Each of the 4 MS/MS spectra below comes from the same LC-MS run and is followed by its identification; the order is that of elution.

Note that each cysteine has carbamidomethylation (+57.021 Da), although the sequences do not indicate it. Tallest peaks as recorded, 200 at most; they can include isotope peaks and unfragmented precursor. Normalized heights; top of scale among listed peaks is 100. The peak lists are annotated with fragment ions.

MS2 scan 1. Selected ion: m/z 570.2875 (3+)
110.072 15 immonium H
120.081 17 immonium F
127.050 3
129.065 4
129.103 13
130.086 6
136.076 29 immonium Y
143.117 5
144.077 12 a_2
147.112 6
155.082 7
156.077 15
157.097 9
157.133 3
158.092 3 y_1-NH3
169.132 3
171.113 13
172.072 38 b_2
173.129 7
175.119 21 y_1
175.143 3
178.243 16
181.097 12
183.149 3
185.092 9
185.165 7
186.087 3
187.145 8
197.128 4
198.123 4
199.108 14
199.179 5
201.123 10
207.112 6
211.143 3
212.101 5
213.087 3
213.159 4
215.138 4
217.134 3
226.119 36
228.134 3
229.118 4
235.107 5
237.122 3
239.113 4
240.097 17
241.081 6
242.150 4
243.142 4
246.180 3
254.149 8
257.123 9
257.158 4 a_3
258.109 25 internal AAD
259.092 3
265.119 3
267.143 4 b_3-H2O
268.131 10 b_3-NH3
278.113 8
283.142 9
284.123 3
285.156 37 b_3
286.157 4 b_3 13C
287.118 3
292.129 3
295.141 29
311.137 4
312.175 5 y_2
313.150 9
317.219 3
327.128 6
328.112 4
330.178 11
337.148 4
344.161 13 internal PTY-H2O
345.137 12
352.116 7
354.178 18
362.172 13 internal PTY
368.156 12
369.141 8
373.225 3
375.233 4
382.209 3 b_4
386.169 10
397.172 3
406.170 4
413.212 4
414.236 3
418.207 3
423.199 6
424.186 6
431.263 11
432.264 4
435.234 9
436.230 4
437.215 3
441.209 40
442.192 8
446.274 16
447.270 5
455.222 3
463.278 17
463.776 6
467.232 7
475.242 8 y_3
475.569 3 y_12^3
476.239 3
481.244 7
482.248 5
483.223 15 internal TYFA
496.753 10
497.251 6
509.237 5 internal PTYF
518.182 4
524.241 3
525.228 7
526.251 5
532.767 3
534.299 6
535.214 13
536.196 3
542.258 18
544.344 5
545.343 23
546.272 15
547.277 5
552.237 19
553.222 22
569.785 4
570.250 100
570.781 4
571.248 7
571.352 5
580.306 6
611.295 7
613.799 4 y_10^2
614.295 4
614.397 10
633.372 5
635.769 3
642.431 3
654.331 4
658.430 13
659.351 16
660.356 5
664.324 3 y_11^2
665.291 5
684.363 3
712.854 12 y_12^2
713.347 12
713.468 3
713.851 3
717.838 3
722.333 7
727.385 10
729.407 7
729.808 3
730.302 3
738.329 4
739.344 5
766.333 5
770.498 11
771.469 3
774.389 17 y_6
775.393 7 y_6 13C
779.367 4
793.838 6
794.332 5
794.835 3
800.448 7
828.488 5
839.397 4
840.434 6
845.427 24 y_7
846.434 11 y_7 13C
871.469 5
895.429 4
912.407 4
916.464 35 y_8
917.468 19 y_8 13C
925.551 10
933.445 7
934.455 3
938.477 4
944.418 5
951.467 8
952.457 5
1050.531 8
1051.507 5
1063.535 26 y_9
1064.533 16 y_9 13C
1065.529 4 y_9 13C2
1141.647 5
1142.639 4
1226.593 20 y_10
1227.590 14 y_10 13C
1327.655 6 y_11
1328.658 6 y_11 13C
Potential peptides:
1. NGIPTYFAADIAYHR (secure)
Mods: none
Molecular formula: C79H113N21O22
Calculated mass: 1707.8369 Da
Bond coverage: 11 of 14
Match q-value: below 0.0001
Order not shown by the fragments: N1-G2, D10-A12

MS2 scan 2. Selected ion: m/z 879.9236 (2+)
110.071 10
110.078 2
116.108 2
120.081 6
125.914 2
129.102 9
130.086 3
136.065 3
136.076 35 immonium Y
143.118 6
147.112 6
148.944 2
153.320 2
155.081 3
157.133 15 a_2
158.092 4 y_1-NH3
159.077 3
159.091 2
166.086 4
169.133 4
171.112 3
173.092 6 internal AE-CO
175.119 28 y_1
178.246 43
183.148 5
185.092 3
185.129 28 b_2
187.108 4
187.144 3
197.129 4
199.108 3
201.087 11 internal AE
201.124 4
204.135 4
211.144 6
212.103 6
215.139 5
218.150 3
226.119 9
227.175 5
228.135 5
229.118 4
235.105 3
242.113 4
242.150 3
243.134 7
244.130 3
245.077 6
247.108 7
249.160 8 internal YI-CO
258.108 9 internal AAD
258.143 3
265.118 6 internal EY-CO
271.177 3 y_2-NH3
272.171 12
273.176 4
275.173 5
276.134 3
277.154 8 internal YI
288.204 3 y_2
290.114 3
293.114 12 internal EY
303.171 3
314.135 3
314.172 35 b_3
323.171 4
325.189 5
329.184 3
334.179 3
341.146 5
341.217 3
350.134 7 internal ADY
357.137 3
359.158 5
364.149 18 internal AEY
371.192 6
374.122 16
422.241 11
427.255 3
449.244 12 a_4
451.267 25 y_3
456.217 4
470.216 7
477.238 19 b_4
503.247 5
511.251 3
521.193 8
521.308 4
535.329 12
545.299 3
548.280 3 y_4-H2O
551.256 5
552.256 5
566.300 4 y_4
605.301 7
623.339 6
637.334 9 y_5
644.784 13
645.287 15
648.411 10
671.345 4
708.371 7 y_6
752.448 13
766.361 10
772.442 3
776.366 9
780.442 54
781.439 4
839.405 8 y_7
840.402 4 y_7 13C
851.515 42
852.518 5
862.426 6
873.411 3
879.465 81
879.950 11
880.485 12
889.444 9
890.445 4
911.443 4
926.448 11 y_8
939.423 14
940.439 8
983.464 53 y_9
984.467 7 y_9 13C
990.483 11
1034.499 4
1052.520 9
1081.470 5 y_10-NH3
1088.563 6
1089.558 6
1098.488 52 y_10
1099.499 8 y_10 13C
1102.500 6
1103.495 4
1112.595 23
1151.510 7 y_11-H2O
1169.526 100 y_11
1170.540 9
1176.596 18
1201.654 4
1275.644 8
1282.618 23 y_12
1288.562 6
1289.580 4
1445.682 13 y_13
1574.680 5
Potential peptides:
1. IAEYIADGSMAADYIR (secure)
Mods: none
Molecular formula: C77H119N19O26S
Calculated mass: 1757.8294 Da
Bond coverage: 14 of 15
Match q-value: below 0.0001
Order not shown by the fragments: I1-A2

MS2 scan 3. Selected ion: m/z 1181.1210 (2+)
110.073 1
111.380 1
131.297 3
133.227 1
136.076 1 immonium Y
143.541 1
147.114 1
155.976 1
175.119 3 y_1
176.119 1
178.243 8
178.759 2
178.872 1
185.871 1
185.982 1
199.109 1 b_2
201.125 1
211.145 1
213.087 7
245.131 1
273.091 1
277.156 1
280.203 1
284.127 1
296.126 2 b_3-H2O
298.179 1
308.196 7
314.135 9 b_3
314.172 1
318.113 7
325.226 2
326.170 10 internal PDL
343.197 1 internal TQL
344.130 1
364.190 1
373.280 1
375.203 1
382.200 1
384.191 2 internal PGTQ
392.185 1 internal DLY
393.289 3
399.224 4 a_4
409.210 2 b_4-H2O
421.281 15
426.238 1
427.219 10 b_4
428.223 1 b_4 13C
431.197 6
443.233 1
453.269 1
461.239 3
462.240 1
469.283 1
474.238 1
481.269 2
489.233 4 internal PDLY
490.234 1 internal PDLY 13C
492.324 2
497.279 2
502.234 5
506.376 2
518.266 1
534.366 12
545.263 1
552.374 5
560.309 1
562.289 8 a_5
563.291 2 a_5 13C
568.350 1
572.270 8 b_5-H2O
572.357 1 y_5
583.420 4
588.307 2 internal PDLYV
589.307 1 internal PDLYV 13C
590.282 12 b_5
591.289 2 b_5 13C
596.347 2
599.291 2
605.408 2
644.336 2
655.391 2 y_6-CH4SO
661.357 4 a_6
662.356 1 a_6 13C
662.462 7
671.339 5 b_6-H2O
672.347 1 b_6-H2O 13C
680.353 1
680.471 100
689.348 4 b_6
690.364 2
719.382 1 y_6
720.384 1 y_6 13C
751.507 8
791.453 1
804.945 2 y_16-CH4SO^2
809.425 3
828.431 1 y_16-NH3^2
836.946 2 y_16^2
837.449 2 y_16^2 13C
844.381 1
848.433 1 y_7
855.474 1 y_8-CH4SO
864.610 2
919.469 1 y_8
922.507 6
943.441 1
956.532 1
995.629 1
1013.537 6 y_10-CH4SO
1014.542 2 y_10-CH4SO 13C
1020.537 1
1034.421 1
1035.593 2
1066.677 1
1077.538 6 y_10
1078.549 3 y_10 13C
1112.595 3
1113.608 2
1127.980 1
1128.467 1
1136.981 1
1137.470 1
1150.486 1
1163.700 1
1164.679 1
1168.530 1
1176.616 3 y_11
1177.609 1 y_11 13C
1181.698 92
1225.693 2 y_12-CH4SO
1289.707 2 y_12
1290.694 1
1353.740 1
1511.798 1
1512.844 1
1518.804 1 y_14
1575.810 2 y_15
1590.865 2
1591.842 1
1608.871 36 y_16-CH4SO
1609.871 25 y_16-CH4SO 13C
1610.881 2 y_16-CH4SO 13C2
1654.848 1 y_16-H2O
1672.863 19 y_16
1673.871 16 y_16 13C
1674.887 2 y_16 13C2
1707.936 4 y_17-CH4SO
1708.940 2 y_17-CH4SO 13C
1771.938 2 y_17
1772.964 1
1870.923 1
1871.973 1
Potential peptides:
1. TPDLYVPGTQLVGTAEM[+15.9949]GQLVR (probable)
Mods: oxidation on M17
Molecular formula: C103H169N27O34S
Calculated mass: 2360.2046 Da
Bond coverage: 15 of 21
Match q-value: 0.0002
Order not shown by the fragments: T1-P2, T9-Q10, G13-T14, G18-V21

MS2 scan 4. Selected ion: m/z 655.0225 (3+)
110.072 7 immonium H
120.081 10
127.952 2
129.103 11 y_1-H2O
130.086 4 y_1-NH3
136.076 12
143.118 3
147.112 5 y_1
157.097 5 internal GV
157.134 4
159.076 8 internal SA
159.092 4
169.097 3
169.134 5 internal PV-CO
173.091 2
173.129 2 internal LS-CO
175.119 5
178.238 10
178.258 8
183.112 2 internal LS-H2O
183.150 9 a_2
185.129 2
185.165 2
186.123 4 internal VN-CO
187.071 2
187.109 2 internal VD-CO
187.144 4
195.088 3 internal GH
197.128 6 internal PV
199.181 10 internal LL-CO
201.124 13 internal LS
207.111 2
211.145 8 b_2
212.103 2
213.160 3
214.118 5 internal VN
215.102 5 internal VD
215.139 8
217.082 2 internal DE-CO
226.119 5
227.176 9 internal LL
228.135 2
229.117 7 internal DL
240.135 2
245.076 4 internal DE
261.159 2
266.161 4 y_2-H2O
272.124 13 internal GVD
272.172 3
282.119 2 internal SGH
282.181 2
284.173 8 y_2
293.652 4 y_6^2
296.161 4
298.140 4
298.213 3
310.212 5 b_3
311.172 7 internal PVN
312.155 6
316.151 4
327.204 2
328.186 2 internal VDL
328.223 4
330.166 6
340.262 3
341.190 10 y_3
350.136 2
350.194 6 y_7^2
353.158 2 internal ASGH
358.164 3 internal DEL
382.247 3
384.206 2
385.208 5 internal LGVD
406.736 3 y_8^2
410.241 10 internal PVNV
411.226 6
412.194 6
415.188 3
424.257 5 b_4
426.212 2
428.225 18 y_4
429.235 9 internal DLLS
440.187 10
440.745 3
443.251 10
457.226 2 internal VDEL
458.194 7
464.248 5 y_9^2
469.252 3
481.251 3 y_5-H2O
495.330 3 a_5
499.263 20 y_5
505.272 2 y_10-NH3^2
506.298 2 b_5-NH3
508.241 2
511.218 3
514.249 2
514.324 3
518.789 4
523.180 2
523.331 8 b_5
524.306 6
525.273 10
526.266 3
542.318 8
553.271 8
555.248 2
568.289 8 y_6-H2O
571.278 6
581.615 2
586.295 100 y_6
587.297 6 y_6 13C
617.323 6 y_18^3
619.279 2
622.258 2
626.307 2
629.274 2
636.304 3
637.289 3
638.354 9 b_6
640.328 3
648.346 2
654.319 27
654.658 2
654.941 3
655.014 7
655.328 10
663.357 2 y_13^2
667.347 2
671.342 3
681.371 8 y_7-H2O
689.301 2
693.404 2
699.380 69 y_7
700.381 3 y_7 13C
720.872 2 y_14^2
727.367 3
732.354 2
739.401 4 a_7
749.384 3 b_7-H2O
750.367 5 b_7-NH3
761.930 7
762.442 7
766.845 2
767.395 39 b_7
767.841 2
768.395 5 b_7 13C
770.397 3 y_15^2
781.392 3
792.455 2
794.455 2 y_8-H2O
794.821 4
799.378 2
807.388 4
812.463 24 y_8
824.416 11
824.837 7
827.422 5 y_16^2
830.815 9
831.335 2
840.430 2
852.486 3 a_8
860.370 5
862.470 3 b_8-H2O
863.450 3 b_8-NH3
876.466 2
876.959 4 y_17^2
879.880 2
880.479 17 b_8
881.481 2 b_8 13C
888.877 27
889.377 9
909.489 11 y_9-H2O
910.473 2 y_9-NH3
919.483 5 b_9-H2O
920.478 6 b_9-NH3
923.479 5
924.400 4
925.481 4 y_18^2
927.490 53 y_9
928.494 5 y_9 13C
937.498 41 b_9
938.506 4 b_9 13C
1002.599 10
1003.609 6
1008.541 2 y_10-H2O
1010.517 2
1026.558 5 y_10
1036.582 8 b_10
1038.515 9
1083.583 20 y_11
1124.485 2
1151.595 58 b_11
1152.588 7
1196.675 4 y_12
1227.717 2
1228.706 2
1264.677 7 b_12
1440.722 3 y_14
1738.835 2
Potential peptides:
1. LPVNVDELGVDLLSASGHK (secure)
Mods: none
Molecular formula: C86H143N23O29
Calculated mass: 1962.0422 Da
Bond coverage: 18 of 18
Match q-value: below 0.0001
Order not shown by the fragments: none

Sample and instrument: The sample was obtained from Moorella thermoacetica ATCC 39073. Proteins were cut into peptides with trypsin. MS/MS on Orbitrap Fusion Lumos, fragmentation by HCD.